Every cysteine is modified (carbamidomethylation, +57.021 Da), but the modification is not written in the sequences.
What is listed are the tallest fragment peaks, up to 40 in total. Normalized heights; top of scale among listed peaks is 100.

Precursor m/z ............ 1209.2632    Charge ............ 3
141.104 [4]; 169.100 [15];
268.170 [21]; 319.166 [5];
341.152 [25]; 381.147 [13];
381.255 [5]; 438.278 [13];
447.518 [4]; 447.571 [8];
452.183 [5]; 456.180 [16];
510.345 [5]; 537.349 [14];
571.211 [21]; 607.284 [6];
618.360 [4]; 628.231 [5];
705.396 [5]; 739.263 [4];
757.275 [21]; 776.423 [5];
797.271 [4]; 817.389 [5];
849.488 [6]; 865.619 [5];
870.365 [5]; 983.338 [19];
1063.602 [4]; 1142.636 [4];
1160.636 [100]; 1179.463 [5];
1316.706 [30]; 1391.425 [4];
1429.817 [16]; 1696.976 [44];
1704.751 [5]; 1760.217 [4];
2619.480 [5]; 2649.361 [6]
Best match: (pyro)-QDPGADDDGEITYENVQVPAVLGVPSSLASSVLGDK (fairly high)
Mods: cyclisation to pyroglutamate on the N-terminus | Molecular formula: C156H245N39O60 | Theoretical neutral mass: 3624.7319 Da | Explained intensity: 74% | Measured neutral mass: 3624.768 Da | Residues the ladder does not order: Q1-G4, G9-E10, I11-V18, P19-V21, L22-V24, P25-L28, S31-L33, G34-K36
Peak assignments:
mz,ion
141.104,internal-PA-CO
169.100,internal-PA
268.170,internal-VPA
319.166,y3
341.152,internal-DPGA
381.147,b4
381.255,internal-PAVL
438.278,internal-PAVLG
452.183,b5
456.180,internal-PGADD
537.349,internal-PAVLGV
571.211,internal-PGADDD
618.360,y6
705.396,y7
776.423,y8
797.271,b8
983.338,b10
1142.636,y12-H2O
1160.636,y12
1179.463,b12-H2O
1429.817,y15
1696.976,y18

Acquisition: The sample under study is from Homo sapiens. Fragmented by HCD.